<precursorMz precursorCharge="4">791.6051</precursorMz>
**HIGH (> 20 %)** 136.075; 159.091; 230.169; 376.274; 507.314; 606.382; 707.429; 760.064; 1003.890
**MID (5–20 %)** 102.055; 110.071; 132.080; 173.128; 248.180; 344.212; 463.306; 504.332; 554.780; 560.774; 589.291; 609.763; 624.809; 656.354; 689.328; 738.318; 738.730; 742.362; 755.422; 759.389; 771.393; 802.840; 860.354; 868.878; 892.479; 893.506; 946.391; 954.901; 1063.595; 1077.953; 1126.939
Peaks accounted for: imm(E) 102.055, imm(H) 110.071, imm(Y) 136.075, imm(W) 159.091, whole tag 230.169, b1+ 344.212, y1+ 376.274, y2+ 507.314, b8++ 554.780, b9-H3PO4++ 589.291, y3+ 606.382, b10-H3PO4++ 624.809, b4+ 656.354, b11-H3PO4++ 689.328, y4+ 707.429, b11++ 738.318, b5+ 755.422, b12++ 802.840, b13++ 860.354, b14-H3PO4++ 868.878, b6+ 892.479, y5+ 893.506, b16-H3PO4++ 954.901, b16++ 1003.890, b18-H2O++ 1126.939
Putative IDs:
  (+229.16)-NPSQVHTDS(+79.97)AEEDDGDYTWTVMK(+229.16): 0.85
  (+229.16)-NPSQVHT(+79.97)DSAEEDDGDYTWTVMK(+229.16): 0.10
Modifications: a TMT 6/10/11-plex tag on the N-terminus, phosphorylation on S9 and a TMT 6/10/11-plex tag on K23
Backbone bonds with an ion: 14 of 22
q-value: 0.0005
Protein: Epithelial-stromal interaction protein 1 isoform X1 (epsti1, A0ACD6B640)
Residues the ladder does not order: P2-Q4, T7-D8, S9-E11, D14-D16, Y17-T18

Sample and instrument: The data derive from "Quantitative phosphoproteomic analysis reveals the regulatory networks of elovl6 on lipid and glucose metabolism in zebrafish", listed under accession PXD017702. The origin of the sample is Danio rerio. The sample: material: liver; extract: IMAC phosphopeptide enrichment; tmt mix: wild type and elovl6 knockout livers. Cleaved with trypsin. The fragmentation method was HCD, and the measurements were made on Q Exactive Plus.